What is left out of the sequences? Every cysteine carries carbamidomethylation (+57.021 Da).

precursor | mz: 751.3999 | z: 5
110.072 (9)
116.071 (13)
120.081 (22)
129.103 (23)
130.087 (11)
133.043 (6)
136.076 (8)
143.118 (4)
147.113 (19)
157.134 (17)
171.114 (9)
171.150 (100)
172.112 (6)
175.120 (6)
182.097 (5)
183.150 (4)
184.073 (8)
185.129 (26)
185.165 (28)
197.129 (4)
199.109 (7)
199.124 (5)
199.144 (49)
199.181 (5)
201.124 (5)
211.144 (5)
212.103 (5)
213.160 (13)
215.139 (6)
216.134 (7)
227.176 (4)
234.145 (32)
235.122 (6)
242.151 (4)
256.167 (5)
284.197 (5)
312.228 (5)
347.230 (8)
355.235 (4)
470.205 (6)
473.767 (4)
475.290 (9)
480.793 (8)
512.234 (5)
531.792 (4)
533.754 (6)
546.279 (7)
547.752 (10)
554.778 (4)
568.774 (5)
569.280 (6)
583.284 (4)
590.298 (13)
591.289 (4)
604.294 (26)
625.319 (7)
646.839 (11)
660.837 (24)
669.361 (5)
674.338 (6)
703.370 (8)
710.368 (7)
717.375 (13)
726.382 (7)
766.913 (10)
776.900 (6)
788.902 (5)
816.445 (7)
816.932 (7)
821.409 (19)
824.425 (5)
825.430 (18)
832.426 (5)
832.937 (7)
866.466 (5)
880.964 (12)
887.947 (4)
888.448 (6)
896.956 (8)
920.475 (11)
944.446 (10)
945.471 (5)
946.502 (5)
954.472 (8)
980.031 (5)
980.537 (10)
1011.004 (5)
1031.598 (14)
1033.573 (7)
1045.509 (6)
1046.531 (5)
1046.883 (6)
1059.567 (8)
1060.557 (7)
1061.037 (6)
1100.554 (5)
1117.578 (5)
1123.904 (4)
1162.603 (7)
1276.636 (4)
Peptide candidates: {"VVLAACSW(+15.99)QRPHLIVLDEPTNYLDRDSLGALSK": "30%", "another sequence or form": "70%"}
Measured neutral mass: 3751.963 Da
Fragment ions: y1 at 147.11, y2 at 234.15, y3 at 347.23, y5 at 475.29, y9++ at 473.77, y12++ at 669.36, y13++ at 726.38, y14++ at 776.90, y15++ at 825.43, y28+++ at 1100.55, b2 at 199.14, b3 at 312.23, y1-H2O at 129.10, y1-NH3 at 130.09, y2-H2O at 216.13, y4-NH3++ at 201.12, y12-NH3++ at 660.84, y13-H2O++ at 717.38, a2 at 171.15, int LGA at 242.15, int LAA at 256.17, int VLA at 284.20, int VLAA at 355.24, imm H at 110.07, imm C(cam) at 133.04, imm Y at 136.08

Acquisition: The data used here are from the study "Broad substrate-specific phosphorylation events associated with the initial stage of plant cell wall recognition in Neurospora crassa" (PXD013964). Organism(s): Neurospora crassa. Sample conditions: strain: FGSC 2489; genotype: wild type; medium: Vogel's salts, pre-grown on 2% sucrose; treatment: cellobiose; dose: 0.5%; time: 2 minute. Proteins were digested with trypsin. The mass spectrometer was Q Exactive.